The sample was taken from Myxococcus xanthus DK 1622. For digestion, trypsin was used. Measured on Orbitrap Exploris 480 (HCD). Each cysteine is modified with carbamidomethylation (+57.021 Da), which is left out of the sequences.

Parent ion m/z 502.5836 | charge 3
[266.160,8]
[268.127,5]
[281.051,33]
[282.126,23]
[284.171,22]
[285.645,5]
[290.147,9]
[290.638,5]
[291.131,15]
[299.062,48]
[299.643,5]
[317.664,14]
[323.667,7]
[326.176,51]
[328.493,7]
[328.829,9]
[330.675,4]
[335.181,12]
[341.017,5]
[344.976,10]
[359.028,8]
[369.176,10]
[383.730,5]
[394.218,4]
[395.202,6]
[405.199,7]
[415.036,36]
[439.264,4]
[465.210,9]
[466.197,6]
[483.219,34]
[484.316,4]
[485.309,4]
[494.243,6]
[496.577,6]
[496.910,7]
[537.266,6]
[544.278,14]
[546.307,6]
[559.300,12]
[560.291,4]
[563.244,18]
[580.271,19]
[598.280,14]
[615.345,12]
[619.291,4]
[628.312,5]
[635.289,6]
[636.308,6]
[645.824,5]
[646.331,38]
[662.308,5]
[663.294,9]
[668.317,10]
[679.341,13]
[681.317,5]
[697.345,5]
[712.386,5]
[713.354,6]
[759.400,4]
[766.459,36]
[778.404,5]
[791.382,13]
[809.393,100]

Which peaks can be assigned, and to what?
266.160 is y2-H2O | 284.171 is y2 | 290.638 is b5-H2O++ | 291.131 is b5-NH3++ | 299.643 is b5++ | 323.667 is y5++ | 369.176 is b3-H2O | 394.218 is y3-H2O | 395.202 is y3-NH3 | 405.199 is y6++ | 439.264 is internal KNPV | 483.219 is b4-H2O | 496.577 is precursor-H2O+++ | 496.910 is precursor-NH3+++ | 559.300 is y4 | 560.291 is y9++ | 580.271 is b5-H2O | 598.280 is b5 | 628.312 is y5-H2O | 646.331 is y5 | 679.341 is b6-H2O | 697.345 is b6 | 791.382 is y6-H2O | 809.393 is y6

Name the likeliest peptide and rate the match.
EEKNPVYSFQHK (almost certain)